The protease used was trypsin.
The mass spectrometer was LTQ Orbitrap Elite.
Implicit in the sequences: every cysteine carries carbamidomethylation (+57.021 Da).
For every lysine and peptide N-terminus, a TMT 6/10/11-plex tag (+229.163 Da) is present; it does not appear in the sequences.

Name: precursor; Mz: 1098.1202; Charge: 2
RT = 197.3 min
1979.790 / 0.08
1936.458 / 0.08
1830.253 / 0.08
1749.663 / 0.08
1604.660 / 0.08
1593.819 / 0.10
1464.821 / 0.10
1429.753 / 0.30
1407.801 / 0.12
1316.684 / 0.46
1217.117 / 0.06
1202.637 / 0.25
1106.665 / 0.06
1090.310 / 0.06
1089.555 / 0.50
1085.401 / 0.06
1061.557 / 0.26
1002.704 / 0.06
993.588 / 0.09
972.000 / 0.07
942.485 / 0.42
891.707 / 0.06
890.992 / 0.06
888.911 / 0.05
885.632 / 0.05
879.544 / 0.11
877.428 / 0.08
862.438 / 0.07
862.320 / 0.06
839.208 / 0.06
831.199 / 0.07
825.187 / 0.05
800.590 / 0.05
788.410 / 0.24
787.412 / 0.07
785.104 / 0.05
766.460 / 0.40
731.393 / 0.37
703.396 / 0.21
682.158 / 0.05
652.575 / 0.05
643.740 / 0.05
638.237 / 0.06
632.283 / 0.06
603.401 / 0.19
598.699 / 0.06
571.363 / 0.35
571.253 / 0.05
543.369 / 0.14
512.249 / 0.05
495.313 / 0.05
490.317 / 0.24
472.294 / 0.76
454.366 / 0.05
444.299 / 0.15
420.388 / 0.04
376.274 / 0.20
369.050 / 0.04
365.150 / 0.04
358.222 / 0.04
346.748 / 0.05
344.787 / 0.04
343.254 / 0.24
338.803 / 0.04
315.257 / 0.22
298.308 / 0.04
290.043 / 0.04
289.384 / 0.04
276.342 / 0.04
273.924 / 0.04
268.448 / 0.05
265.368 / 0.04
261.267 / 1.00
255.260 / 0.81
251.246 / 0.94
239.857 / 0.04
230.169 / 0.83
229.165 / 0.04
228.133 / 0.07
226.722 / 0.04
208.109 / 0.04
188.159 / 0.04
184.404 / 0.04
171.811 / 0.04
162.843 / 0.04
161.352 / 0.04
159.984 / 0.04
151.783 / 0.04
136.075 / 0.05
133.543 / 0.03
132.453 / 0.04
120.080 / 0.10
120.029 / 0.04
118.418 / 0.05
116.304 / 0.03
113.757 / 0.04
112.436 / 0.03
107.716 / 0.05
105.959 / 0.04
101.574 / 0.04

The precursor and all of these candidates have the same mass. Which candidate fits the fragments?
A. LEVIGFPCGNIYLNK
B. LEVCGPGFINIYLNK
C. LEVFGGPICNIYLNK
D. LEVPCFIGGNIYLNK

Answer: B
Matched b and y ions by option: 12 for A, 19 for B, 12 for C and 12 for D.

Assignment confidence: confident, 99%
Identified fragments: 230.169 intact tag; 472.294 b2; 1089.555 b8; 1316.684 b10; 942.485 b7; 766.460 y4; 731.393 b4; 571.363 b3; 1429.753 b11; 1061.557 a8; 1202.637 b9; 490.317 y2; 788.410 b5; 343.254 b1; 315.257 a1; 703.396 a4; 376.274 y1; 603.401 y3; 444.299 a2; 543.369 a3; 1407.801 y10; 879.544 y5; 120.080 Imm-F; 1464.821 y11; 993.588 y6; 228.133 int. IN; 1106.665 y7; 136.075 Imm-Y